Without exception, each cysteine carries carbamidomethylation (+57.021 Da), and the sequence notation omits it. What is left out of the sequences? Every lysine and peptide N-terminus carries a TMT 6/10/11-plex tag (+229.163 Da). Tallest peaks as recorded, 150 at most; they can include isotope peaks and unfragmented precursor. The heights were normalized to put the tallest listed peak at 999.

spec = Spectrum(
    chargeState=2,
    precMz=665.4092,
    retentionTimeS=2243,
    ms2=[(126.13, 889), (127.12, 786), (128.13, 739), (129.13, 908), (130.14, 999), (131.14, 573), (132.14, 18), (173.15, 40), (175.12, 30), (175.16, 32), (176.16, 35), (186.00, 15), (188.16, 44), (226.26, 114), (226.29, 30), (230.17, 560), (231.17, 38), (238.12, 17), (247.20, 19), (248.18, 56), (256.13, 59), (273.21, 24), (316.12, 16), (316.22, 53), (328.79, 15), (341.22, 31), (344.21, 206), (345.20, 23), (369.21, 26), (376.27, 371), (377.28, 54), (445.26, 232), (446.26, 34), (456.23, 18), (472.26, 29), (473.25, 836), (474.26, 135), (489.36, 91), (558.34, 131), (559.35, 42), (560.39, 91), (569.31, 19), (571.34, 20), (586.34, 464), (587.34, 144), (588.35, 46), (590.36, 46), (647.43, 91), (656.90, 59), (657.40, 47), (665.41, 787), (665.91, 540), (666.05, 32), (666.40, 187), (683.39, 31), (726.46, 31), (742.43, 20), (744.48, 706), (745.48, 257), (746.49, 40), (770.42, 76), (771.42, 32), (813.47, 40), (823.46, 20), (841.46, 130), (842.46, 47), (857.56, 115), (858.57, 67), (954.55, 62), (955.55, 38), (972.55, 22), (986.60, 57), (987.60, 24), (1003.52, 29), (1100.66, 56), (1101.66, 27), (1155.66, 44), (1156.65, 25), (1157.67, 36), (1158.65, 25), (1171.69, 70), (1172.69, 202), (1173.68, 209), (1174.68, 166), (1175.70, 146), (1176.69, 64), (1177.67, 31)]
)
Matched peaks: [(126.13, "reporter ion"), (127.12, "reporter ion"), (128.13, "reporter ion"), (129.13, "reporter ion"), (130.14, "reporter ion"), (131.14, "reporter ion"), (132.14, "reporter ion isotope"), (230.17, "whole tag"), (231.17, "whole tag isotope"), (238.12, "internal PSA-H2O"), (256.13, "internal PSA"), (316.22, "a1"), (344.21, "b1"), (369.21, "internal LPSA"), (376.27, "y1"), (377.28, "y1 isotope"), (445.26, "a2"), (456.23, "b2-NH3"), (473.25, "b2"), (474.26, "b2 isotope"), (489.36, "y2"), (558.34, "a3"), (559.35, "a3 isotope"), (560.39, "y3"), (569.31, "b3-NH3"), (586.34, "b3"), (587.34, "b3 isotope"), (647.43, "y4"), (656.90, "precursor-NH3++"), (657.40, "precursor-NH3++ isotope"), (665.41, "precursor++"), (665.91, "precursor++ isotope"), (683.39, "b4"), (726.46, "y5-H2O"), (742.43, "a5"), (744.48, "y5"), (745.48, "y5 isotope"), (746.49, "y5 2nd isotope"), (770.42, "b5"), (771.42, "b5 isotope"), (813.47, "a6"), (841.46, "b6"), (842.46, "b6 isotope"), (857.56, "y6"), (858.57, "y6 isotope"), (954.55, "b7"), (955.55, "b7 isotope"), (986.60, "y7"), (987.60, "y7 isotope")]
Rank 1: NELPSAIK
Confidence: 99%
Elemental formula: C54[13C]8H106N12[15N]2O17 | Matched intensity: 85% | Bonds covered: 7 of 7 | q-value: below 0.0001 | Organism: Homo sapiens | Precursor neutral mass: 1328.804 Da | Residues the ladder does not order: none

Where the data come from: This one is from Homo sapiens. Sample details: strain: SaOS-2; material: osteosarcoma cells; tmt mix: MST4 overexpression and empty vector control, three replicates each. Enzymatic digestion was performed using trypsin. The fragmentation method was HCD, and the measurements were made on Orbitrap Fusion.